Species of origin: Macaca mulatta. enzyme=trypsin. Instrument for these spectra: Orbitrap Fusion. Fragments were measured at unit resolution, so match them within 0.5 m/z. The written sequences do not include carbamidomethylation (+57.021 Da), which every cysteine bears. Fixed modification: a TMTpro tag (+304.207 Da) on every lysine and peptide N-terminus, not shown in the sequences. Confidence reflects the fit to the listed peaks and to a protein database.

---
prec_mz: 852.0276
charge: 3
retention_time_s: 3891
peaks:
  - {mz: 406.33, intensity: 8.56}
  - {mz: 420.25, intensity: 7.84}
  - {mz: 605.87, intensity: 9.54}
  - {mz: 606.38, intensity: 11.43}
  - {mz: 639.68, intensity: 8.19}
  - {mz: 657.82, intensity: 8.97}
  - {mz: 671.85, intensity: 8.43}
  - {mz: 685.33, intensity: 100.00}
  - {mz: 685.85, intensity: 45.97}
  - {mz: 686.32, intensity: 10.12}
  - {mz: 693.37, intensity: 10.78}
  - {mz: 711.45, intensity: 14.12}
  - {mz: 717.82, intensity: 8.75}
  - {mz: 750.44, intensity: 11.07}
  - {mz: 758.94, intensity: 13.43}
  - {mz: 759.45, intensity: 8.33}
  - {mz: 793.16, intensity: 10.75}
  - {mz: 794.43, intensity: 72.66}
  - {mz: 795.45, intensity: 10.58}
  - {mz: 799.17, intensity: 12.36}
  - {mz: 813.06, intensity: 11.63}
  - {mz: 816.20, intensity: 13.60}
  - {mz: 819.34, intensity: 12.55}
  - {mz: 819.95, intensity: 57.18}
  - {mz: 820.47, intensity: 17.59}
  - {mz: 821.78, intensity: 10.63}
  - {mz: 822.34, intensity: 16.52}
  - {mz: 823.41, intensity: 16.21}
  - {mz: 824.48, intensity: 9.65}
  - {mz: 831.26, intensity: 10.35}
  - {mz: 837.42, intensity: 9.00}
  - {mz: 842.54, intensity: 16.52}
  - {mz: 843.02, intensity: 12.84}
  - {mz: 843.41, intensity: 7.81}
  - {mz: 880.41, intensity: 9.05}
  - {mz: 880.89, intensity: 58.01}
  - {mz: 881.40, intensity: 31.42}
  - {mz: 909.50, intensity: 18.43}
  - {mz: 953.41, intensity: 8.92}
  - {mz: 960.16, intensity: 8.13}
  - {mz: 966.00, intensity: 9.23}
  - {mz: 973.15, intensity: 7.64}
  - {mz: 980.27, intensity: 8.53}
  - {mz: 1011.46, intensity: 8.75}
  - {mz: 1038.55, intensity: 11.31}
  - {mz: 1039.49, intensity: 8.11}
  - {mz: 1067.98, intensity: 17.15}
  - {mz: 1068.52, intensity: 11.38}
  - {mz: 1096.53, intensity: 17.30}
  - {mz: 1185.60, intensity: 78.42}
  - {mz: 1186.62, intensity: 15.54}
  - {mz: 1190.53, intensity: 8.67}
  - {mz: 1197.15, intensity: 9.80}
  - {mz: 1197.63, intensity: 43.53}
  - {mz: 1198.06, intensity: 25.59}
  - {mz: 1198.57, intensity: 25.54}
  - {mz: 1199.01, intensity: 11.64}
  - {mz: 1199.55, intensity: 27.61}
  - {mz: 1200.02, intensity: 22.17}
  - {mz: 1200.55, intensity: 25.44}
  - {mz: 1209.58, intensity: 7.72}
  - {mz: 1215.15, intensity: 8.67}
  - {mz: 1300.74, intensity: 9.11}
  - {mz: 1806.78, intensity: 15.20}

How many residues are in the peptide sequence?
18 residues long.

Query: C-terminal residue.
R (arginine).

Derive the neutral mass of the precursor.
Mass (neutral) 2553.061 Da, computed as (m/z − 1.00728) × 3.

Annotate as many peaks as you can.
420.25 is b1 | 685.33 is b8^2 | 693.37 is y6 | 758.94 is b9^2 | 794.43 is y7 | 795.45 is y7 M+1 | 880.89 is b11^2 | 909.50 is y8 | 1011.46 is b13^2 | 1038.55 is y9 | 1039.49 is y9 M+1 | 1067.98 is y17^2 | 1068.52 is b6 | 1096.53 is b15^2 | 1185.60 is y10 | 1186.62 is y10 M+1 | 1190.53 is b17^2 | 1300.74 is y11 | 1806.78 is y14

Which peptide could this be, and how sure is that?
DRGDCCWDFEDTCVASTR - confident

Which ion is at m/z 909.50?
That peak, m/z 909.50, is y8: the last 8 residues (DTCVASTR), charge 1+.

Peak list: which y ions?
y6, y7, y8, y9, y10, y11, y14 and y17.

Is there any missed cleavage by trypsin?
The peptide has 1, after R2.